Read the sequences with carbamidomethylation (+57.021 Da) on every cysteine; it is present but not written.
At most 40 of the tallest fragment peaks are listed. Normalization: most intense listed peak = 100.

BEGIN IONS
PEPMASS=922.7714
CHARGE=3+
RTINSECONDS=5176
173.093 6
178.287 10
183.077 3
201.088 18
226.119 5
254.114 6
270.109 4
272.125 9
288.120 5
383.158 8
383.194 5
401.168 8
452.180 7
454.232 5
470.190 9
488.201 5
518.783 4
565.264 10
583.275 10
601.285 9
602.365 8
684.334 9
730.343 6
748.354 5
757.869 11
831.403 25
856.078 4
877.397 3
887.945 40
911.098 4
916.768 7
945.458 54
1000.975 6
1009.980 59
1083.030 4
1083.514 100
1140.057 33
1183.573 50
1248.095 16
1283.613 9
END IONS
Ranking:
1. EAAESLFEN[Deamidated]LFFSEDRYDLSAVGR	secure, 99%
Modified residues: deamidation on N9
Elemental formula: C123H180N30O43
Precursor mass error: +3.7 ppm
Matched intensity: 92%
Bond coverage: 13 of 23
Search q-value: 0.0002
Protein: DNA-directed RNA polymerase subunit beta (rpoB, P0A8V4)
Protein's organism: Escherichia coli
Observed mass: 2765.292 Da
Order not fixed by the main ion series: E1-A2, S13-D15, R16-D18, L19-R24
Fragment ions: 1083.514 y18^2, 1009.980 y17^2, 945.458 y16^2, 1183.573 y20^2, 887.945 y15^2, 1140.057 y19^2, 831.403 y14^2, 201.088 b2, 1248.095 y21^2, 757.869 y13^2, 583.275 b6-H2O, 1283.613 y22^2, 684.334 y12^2, 470.190 b5-H2O, 272.125 b3, 601.285 b6, 602.365 y6, 401.168 b4, 383.158 b4-H2O, 916.768 p-H2O^3, 1000.975 y17-H2O^2, 173.093 a2, 254.114 b3-H2O, 730.343 b7-H2O, 288.120 int. AES, 748.354 b7, 488.201 b5, 270.109 int. AES-H2O, 518.783 y9^2, 856.078 y22^3, 183.077 b2-H2O, 877.397 b8

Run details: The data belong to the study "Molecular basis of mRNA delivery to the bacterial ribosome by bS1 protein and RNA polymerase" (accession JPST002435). organism=Escherichia coli. Experimental condition: fraction: peptide SEC fraction 7. Protease used: trypsin. Peptides were fragmented with HCD and the spectra were recorded on Orbitrap Fusion Lumos.